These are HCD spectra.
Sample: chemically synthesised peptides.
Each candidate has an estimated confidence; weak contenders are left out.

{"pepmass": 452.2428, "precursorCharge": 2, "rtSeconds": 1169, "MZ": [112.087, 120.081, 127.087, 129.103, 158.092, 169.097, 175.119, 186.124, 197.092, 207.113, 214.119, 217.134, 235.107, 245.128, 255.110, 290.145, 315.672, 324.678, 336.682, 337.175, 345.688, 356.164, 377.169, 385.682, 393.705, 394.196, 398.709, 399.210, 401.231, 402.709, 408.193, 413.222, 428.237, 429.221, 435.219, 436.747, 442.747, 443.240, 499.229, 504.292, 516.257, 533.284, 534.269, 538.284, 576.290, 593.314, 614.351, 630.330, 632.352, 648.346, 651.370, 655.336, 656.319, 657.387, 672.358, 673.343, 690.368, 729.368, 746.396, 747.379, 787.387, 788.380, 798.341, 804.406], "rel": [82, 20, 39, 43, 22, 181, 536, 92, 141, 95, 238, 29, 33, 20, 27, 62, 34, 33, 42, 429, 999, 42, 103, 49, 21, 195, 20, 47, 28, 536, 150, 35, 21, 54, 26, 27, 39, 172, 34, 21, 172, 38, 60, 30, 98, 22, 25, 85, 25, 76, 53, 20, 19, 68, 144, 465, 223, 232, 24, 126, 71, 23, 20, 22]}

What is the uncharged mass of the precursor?
Subtract 1.00728 from the m/z and multiply the result by 2: 902.471 Da.

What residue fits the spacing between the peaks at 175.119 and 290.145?
It works out to 115.026, which fits aspartate (D) (residue mass 115.027).

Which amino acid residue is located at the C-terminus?
Residue: arginine (R).

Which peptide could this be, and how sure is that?
VNPFRDR, confident

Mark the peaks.
175.119 -> y1; 290.145 -> y2; 593.314 -> y4; 690.368 -> y5; 345.688 -> y5++; 804.406 -> y6; 402.709 -> y6++; 214.119 -> b2; 729.368 -> b6; 158.092 -> y1-NH3; 428.237 -> y3-H2O; 429.221 -> y3-NH3; 576.290 -> y4-NH3; 672.358 -> y5-H2O; 673.343 -> y5-NH3; 336.682 -> y5-H2O++; 337.175 -> y5-NH3++; 787.387 -> y6-NH3; 393.705 -> y6-H2O++; 394.196 -> y6-NH3++; 197.092 -> b2-NH3; 186.124 -> a2; 443.240 -> p-H2O++; 217.134 -> int(PF-CO); 245.128 -> int(PF); 401.231 -> int(PFR); 516.257 -> int(PFRD); 112.087 -> immonium R-NH3; 120.081 -> immonium F

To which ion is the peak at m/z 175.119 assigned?
m/z 175.119 corresponds to y1, i.e. the last residue (R), charge 1+.

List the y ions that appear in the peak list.
y1, y2, y4, y5 and y6.

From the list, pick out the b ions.
b2 and b6.

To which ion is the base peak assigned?
m/z 345.688 corresponds to y5++, i.e. the last 5 residues (PFRDR), charge 2+.